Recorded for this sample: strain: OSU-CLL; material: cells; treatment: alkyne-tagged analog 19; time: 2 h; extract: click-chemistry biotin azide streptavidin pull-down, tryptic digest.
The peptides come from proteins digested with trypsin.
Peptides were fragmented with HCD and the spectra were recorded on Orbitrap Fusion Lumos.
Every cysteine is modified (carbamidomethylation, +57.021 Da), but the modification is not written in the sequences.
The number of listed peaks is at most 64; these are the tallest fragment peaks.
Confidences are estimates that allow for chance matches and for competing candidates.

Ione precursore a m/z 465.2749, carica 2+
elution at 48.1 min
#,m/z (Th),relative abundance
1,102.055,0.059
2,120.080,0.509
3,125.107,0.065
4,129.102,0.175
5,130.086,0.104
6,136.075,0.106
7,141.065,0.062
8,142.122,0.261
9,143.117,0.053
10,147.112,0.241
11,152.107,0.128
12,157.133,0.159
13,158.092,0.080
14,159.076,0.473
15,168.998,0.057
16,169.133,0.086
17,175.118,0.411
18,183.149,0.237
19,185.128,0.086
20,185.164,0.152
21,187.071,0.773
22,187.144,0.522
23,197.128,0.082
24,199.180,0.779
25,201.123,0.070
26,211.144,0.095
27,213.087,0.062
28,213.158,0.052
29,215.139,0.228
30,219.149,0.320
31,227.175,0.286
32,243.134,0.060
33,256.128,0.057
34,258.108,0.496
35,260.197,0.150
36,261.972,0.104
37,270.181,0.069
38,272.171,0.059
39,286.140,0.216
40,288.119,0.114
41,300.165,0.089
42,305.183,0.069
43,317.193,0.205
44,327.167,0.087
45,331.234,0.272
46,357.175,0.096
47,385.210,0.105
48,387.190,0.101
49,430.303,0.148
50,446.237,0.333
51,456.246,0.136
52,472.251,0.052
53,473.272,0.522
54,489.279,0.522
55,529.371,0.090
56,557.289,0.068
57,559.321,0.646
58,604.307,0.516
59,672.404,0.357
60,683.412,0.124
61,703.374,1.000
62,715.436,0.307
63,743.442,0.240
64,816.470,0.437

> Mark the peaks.
y1 175.118, y4 489.279, y5 604.307, y6 703.374, y7 816.470, b2 227.175, y1-NH3 158.092, y4-NH3 472.251, a2 199.180

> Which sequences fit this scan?
- LLVDNSIR (very high)

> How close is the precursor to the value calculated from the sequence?
Referenced to the computed m/z of 465.2744, the error is +1.1 ppm.

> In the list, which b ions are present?
b2.

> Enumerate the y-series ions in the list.
y1, y4, y5, y6 and y7.